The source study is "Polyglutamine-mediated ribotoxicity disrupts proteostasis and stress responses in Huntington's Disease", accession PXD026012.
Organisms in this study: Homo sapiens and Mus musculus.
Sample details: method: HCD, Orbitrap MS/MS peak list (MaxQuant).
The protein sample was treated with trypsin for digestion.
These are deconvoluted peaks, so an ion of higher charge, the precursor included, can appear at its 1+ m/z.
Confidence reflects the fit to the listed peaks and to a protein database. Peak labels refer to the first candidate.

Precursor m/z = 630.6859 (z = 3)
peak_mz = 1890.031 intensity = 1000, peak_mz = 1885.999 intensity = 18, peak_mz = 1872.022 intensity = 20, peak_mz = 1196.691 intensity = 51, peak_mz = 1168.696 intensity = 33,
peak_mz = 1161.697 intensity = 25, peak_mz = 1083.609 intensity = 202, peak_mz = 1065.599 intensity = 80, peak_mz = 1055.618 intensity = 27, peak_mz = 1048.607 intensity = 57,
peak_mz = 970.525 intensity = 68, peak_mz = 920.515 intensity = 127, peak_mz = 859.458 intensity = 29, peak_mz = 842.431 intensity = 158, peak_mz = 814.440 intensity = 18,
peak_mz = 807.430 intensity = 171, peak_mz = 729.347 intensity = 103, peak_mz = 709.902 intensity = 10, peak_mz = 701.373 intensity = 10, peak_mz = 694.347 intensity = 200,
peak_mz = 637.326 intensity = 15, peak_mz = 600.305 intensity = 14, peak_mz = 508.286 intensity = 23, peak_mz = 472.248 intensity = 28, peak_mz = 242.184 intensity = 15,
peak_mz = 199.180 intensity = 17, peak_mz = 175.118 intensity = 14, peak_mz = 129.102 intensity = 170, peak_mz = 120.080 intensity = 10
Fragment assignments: {"y1": 175.118, "y4": 508.286, "y5": 637.326, "y6": 694.347, "y7": 807.430, "y8": 920.515, "y9": 1048.607, "y10": 1161.697, "y12²⁺": 709.902, "b4": 472.248, "b5": 600.305, "b6": 729.347, "b7": 842.431, "b8": 970.525, "b9": 1083.609, "b10": 1196.691, "b9-H2O": 1065.599, "a7": 814.440, "a9": 1055.618, "a10": 1168.696, "precursor": 1890.031, "internal LK": 242.184}
Likeliest peptide: SRLDQELKLIGEYGLR
Certainty: very strong, 99%
Modifications: none | Elemental formula: C83H140N24O26 | Calculated mass: 1889.0371 Da | Share of listed intensity explained: 90% | Neutral mass: 1889.036 Da